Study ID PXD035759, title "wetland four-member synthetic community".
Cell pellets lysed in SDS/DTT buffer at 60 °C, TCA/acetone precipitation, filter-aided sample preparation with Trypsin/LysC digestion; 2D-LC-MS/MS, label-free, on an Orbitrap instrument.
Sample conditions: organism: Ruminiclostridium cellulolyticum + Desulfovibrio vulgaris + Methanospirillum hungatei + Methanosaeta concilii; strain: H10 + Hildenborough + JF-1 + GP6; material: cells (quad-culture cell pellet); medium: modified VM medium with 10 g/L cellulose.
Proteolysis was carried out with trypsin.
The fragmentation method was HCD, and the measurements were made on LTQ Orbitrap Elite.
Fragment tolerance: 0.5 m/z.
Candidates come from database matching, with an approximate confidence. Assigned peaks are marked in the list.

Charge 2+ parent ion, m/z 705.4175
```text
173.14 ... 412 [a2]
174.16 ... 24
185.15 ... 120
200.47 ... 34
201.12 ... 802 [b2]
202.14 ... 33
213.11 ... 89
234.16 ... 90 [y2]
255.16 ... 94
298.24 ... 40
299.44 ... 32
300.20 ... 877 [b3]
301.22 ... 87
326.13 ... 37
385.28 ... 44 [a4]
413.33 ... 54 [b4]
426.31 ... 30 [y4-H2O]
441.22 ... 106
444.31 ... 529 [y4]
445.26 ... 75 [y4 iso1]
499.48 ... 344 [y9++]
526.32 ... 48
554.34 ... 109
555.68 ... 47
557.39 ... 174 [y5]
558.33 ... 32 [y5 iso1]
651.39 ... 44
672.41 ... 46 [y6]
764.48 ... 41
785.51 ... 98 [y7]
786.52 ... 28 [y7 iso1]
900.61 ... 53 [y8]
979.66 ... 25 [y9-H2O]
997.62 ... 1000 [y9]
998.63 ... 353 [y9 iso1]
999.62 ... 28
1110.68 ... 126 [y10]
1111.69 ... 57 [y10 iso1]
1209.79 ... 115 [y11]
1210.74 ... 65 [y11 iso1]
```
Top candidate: TVVIPDLDLPISK
Confidence: secure, 99%
PTMs: none
Formula: C65H112N14O20
Monoisotopic mass: 1408.8177 Da
Precursor mass error: +1.9 ppm
Explained intensity: 84%
Cleavages seen: 9 of 12
From protein: ATP-grasp domain-containing protein (Ccel_3257, B8I0Z0)
Protein positions: 83-95
Taxon: Ruminiclostridium cellulolyticum
Order not shown by the fragments: T1-V2, P10-I11, S12-K13